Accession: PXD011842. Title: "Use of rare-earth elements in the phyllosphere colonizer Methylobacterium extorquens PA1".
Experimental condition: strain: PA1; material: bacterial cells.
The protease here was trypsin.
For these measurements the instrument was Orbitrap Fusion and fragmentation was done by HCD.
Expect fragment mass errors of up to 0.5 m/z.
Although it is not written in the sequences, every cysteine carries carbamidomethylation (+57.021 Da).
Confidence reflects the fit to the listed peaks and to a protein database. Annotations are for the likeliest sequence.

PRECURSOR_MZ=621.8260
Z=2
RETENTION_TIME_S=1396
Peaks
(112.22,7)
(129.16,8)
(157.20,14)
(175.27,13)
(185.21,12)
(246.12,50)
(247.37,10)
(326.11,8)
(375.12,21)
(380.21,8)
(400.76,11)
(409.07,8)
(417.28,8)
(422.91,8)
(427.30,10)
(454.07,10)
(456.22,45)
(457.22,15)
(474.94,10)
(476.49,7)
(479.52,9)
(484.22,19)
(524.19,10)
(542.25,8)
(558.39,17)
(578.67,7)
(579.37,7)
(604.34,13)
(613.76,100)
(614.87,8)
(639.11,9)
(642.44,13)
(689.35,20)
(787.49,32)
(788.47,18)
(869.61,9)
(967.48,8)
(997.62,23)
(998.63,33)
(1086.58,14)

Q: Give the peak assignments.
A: 129.16 -> a1, 157.20 -> y1-H2O, 175.27 -> y1, 246.12 -> y2, 375.12 -> y3, 456.22 -> b4, 457.22 -> b4+i, 613.76 -> prec-NH3²⁺, 642.44 -> b6, 787.49 -> y7, 788.47 -> y7+i, 997.62 -> b9, 998.63 -> y9-NH3, 1086.58 -> y10

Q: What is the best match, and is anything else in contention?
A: RALDSVPEEAR
Probability correct: 99%
Other contenders: none in contention

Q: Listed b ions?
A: b4, b6 and b9.